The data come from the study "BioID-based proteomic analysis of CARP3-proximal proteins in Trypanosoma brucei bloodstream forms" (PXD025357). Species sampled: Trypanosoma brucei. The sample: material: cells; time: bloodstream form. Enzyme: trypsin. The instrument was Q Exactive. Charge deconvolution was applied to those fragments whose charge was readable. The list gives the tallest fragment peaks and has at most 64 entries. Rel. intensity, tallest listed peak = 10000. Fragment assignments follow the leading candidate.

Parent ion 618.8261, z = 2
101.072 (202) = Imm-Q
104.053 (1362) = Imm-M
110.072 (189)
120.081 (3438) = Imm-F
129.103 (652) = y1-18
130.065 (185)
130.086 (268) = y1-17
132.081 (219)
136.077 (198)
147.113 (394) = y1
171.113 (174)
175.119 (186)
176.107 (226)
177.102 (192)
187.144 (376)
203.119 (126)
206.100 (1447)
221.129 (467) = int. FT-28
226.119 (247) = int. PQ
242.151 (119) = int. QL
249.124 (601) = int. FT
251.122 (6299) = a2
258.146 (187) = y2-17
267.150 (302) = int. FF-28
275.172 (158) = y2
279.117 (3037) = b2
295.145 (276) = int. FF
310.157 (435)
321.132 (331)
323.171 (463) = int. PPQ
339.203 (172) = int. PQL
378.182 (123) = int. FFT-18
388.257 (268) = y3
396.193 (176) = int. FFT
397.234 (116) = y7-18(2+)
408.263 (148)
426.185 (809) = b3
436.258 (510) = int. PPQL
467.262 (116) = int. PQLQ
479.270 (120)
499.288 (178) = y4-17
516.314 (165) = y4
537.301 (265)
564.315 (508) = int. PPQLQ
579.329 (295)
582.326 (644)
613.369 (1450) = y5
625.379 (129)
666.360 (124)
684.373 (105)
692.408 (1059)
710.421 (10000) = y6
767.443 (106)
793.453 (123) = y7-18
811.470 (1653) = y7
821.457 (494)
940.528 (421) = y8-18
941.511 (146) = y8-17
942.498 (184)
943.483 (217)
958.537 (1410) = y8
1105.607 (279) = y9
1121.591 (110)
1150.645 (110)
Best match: MFFTPPQLQK, very strong, 99%
Modified residues: none
Error: +0.3 ppm
Explained intensity: 82%
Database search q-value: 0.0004
Organism: Trypanosoma brucei
Measured neutral mass: 1235.638 Da